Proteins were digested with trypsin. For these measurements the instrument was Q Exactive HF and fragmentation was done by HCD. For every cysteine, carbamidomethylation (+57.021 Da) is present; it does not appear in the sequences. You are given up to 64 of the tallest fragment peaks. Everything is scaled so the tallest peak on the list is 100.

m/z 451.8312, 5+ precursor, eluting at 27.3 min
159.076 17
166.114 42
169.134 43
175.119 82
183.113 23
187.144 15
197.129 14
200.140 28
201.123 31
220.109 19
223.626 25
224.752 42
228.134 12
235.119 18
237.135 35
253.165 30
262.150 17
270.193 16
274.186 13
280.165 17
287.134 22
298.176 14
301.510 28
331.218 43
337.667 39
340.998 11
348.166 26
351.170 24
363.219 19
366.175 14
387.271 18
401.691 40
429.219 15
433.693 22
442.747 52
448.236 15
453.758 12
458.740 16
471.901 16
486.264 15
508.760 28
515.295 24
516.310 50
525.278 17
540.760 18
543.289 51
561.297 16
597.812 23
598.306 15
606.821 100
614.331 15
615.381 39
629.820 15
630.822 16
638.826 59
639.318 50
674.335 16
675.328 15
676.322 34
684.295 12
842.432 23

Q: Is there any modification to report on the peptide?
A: Yes, the peptide has oxidation on M16.

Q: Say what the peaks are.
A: 166.114: y2^2+ | 175.119: y1 | 223.626: y3^2+ | 253.165: b2-NH3 | 270.193: b2 | 280.165: internal PVT-H2O | 298.176: internal PVT | 331.218: y2 | 348.166: internal EVH-H2O | 366.175: internal EVH | 401.691: y7-CH4SO^2+ | 429.219: y3-NH3 | 433.693: y7^2+ | 448.236: p-H2O^5+ | 471.901: y12^3+ | 486.264: b4 | 508.760: y9-CH4SO^2+ | 515.295: a5 | 525.278: b5-H2O | 540.760: y9^2+ | 543.289: b5 | 614.331: b6 | 629.820: b12-H2O^2+ | 638.826: b12^2+ | 842.432: b8

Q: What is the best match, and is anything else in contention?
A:
1. LRESGAEVHPVTLTGM[+15.9949]DDRR: near certain